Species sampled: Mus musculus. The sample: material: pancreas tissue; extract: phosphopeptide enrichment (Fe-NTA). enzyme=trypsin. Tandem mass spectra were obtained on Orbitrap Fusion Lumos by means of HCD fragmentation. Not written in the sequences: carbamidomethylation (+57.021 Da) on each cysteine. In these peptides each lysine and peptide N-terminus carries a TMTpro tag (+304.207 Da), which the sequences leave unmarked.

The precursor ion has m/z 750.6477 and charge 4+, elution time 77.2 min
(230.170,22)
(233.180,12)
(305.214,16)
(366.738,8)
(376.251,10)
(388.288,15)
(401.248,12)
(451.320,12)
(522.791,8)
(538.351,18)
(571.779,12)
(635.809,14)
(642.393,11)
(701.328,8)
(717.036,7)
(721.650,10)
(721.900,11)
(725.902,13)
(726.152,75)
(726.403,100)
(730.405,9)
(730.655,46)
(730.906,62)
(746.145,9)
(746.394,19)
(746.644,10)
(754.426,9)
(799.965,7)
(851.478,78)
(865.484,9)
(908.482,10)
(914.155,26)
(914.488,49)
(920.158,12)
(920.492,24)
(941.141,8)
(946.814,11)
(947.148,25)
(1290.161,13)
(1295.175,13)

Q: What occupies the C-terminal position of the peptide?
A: Lysine, K.

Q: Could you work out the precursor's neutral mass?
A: Taking the proton mass 1.00728 off the m/z and then multiplying by 4 gives 2998.562 Da.

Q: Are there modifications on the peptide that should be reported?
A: Yes. Modification entry: phosphorylation on S5.

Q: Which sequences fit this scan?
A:
  ALSRS[Phospho]NEQMVSEKPSESK | 0.90
  ALS[Phospho]RSNEQMVSEKPSESK | 0.10
Localization is not certain.

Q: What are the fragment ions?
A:
305.214 → whole tag
366.738 → b4++
376.251 → b1
401.248 → b5-H3PO4++
451.320 → y1
522.791 → b7-H3PO4++
538.351 → y2
571.779 → b7++
635.809 → b8++
642.393 → y6++
701.328 → b9++
717.036 → b13+++
726.152 → parent-H3PO4++++
726.403 → parent-H3PO4++++ iso1
746.145 → parent-H2O++++
746.394 → parent-NH3++++
746.644 → parent-NH3++++ iso1
754.426 → y4
799.965 → y9++
851.478 → y5
865.484 → y10++

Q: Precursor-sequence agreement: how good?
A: Theoretical m/z 750.6477; mass error 0.0 ppm.

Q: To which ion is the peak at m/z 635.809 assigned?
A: m/z 635.809, ion b8++, the first 8 residues (ALSRSNEQ), charge 2+.

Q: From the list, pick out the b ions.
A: b1, b4, b7, b8, b9 and b13.

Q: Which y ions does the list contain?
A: y1, y2, y4, y5, y6, y9 and y10.